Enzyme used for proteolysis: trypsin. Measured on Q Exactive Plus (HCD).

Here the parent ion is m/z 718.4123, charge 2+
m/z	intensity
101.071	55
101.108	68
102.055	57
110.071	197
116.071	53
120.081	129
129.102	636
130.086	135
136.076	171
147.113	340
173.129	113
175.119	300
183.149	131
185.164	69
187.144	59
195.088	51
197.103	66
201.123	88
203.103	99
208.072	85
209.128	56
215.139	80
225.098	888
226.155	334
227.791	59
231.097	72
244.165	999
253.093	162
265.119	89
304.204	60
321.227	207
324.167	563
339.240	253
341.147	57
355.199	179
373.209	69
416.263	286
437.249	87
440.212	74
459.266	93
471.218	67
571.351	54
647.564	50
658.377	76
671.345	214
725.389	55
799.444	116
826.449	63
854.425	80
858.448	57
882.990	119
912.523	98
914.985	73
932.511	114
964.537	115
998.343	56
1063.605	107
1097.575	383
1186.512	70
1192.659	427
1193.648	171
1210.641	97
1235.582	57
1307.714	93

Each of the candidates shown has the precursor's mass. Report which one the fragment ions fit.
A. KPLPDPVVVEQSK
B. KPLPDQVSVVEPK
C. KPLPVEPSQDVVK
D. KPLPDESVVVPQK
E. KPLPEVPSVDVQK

Pick B, KPLPDQVSVVEPK.

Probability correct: 0.99
Annotated peaks: Imm-Q at 101.071, a1 at 101.108, Imm-E at 102.055, y1-H2O at 129.102, y1-NH3 at 130.086, y1 at 147.113, b2-NH3 at 209.128, b2 at 226.155, y2 at 244.165, b3-H2O at 321.227, b3 at 339.240, internal PDQ at 341.147, y3-H2O at 355.199, y3 at 373.209, internal PDQV at 440.212, y5 at 571.351, y6 at 658.377, b9 at 964.537, b10 at 1063.605, y10 at 1097.575, b11 at 1192.659, y11-NH3 at 1193.648, y12 at 1307.714